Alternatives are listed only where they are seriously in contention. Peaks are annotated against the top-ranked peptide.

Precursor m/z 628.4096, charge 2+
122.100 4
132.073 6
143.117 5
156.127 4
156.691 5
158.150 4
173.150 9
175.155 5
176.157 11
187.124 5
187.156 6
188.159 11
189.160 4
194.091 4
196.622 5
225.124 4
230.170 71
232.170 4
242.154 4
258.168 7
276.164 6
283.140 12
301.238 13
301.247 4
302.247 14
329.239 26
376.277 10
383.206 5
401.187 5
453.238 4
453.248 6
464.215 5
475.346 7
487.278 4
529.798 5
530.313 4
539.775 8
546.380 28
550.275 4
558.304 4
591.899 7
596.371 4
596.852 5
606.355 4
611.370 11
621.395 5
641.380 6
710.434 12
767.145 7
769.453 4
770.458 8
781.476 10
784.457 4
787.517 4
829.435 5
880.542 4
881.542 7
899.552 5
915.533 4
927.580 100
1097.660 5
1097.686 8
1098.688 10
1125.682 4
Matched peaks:
* 376.277 = y1
* 475.346 = y2
* 546.380 = y3
* 927.580 = y7
* 329.239 = b1
* 611.370 = b4
* 710.434 = b5
* 781.476 = b6
* 880.542 = b7
* 301.247 = a1
* 283.140 = PGQ internal
* 453.248 = PGQVA internal
* 230.170 = cleaved tag
Candidate: [TMT6plex]-VPGQVAVK[TMT6plex]
P(correct): 0.95
Mods: a TMT 6/10/11-plex tag on the N-terminus and a TMT 6/10/11-plex tag on K8 | Bonds covered: 5 of 7 | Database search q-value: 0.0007 | Measured neutral mass: 1254.805 Da

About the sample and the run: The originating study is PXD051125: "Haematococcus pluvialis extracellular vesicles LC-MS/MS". The study profiles the proteins of extracellular vesicles isolated from the culture medium of the microalga Haematococcus pluvialis at three growth stages (green vegetative motile, green nonmotile, red nonmotile cyst), grown under high light and sodium acetate stress. Two biological replicates per stage were TMT-labelled, pooled, and fractionated by HPLC before LC-MS/MS. The sample: organism: Haematococcus pluvialis; material: extracellular vesicles from culture medium; treatment: high light (350 µmol/m2/s) and sodium acetate (45 mM) stress; extract: exosome protein extraction kit, tryptic peptides; method: TMT labelling, HPLC fractionation, LC-MS/MS. The digestion used trypsin.